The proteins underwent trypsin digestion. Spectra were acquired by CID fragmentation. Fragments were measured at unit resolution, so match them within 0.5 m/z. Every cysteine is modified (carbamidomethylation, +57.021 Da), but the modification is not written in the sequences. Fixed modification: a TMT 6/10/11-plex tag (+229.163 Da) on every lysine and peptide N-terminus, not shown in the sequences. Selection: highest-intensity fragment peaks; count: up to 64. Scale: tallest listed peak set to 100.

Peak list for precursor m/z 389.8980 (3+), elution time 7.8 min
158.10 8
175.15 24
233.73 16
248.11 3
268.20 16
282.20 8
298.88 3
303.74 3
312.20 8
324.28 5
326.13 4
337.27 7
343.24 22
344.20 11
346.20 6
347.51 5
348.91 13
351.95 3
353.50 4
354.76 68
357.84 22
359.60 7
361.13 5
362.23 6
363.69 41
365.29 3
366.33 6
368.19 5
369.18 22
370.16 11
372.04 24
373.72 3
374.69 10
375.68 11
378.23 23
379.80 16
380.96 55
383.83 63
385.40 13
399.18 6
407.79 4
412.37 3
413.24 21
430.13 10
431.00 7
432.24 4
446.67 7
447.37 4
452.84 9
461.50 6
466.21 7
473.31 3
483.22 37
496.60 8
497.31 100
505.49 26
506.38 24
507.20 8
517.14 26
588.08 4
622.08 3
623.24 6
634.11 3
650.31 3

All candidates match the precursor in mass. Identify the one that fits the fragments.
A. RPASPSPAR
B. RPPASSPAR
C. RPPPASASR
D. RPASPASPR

Answer: B (RPPASSPAR). Compare the matched b and y ions: 8 for A, 11 for B, 6 for C and 7 for D.

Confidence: 99%
Interpreted peaks: y1+ = 175.15, y7++ or y3+ = 343.24, prec-H2O+++ = 383.83, b6++ = 413.24, y4+ = 430.13, b7-H2O++ = 452.84, b2-NH3+ = 466.21, b2+ = 483.22, b8++ = 497.31, y5+ = 517.14